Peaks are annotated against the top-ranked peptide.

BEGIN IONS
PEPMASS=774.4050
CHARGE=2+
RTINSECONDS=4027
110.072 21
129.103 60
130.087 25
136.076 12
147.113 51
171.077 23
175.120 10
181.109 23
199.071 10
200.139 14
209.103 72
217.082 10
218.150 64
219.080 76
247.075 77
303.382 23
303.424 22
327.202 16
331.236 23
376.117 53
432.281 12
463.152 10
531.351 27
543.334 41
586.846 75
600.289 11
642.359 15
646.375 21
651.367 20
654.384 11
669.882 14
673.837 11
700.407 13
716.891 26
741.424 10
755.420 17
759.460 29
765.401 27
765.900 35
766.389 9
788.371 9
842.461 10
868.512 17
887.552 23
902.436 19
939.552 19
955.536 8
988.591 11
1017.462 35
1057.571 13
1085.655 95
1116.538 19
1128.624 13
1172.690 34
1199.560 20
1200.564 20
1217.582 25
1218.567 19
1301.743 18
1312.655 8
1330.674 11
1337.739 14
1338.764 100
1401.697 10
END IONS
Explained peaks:
y1-H2O 129.103
y1-NH3 130.087
y1 147.113
internal ES-H2O 199.071
y2-H2O 200.139
internal ES 217.082
y2 218.150
a2 219.080
b2 247.075
internal PTK 327.202
y3 331.236
b3 376.117
y4 432.281
b4 463.152
y5 531.351
y10(2+) 543.334
y11(2+) 586.846
b11-H2O(2+) 600.289
y12-H2O(2+) 642.359
y6 646.375
y12(2+) 651.367
internal PTKLDV 654.384
y13(2+) 716.891
y7 759.460
precursor-H2O(2+) 765.401
precursor-NH3(2+) 765.900
y8 887.552
b8 902.436
y9 988.591
b9 1017.462
y10 1085.655
b10 1116.538
y11 1172.690
b11-H2O 1199.560
b11-NH3 1200.564
b11 1217.582
y12 1301.743
b12-H2O 1312.655
b12 1330.674
b13 1401.697
ID: DMESPTKLDVTLAK, probability 99%
Modifications: none | Calculated mass: 1546.7913 Da | Share of listed intensity explained: 70% | Cleavages seen: 13 of 13 | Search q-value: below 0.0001 | Source protein: Microtubule-associated protein 4 (MAP4, P27816) | Residues: 277-290 | Measured neutral mass: 1546.795 Da

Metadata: The sample derives from Homo sapiens. The proteins had been digested by trypsin. Mass spectrometer Q Exactive HF, fragmentation HCD.